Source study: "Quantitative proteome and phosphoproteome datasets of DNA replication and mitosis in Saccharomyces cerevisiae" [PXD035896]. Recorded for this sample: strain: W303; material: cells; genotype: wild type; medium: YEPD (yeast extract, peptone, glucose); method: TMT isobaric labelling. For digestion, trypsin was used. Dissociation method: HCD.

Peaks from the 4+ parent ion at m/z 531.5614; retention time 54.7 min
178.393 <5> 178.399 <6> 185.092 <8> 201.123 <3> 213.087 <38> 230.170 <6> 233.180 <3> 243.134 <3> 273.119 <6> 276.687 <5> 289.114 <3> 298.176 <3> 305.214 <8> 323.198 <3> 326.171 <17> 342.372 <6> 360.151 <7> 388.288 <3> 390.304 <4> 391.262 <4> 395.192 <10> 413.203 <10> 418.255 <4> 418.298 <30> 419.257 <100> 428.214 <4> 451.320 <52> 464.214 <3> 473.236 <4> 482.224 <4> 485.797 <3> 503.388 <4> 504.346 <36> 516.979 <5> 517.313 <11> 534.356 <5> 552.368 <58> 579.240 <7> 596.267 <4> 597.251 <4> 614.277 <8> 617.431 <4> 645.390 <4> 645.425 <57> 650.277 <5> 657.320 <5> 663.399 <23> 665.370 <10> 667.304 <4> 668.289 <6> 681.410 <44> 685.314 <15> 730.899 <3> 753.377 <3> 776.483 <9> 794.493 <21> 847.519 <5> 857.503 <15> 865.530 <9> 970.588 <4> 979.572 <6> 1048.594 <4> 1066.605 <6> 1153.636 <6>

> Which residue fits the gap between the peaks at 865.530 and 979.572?
A gap of 114.042 fits asparagine (N), residue mass 114.043.

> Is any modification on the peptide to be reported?
Yes, this peptide carries a TMTpro tag on the N-terminus and a TMTpro tag on K14.

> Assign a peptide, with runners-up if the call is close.
[TMTpro]-NILPDLSSNALETK[TMTpro]
Est. probability: 99%
Runners-up: n/a

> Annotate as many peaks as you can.
419.257 b1; 552.368 y2; 645.425 b3; 451.320 y1; 681.410 y3; 213.087 int(PD); 504.346 a2; 663.399 y3-18; 794.493 y4; 326.171 int(LPD); 857.503 b5; 413.203 int(PDLS); 776.483 y4-18; 865.530 y5; 305.214 whole tag; 185.092 int(PD-28); 614.277 int(PDLSSN); 360.151 int(SSNA); 1066.605 y7; 979.572 y6; 273.119 int(SNA); 1153.636 y8; 276.687 y2^2; 847.519 y5-18; 534.356 y2-18; 617.431 a3; 428.214 int(NALE); 391.262 a1; 970.588 b6; 1048.594 y7-18; 730.899 y11-18^2; 201.123 int(LS); 289.114 int(SSN); 243.134 int(LE)

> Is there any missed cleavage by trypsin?
No, none.

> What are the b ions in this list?
b1, b3, b5 and b6.

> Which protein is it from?
Nuclear segregation protein BFR1 (BFR1, P38934), residues 309 to 322.

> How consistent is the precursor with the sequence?
Theoretical m/z 531.5605; mass error +1.6 ppm.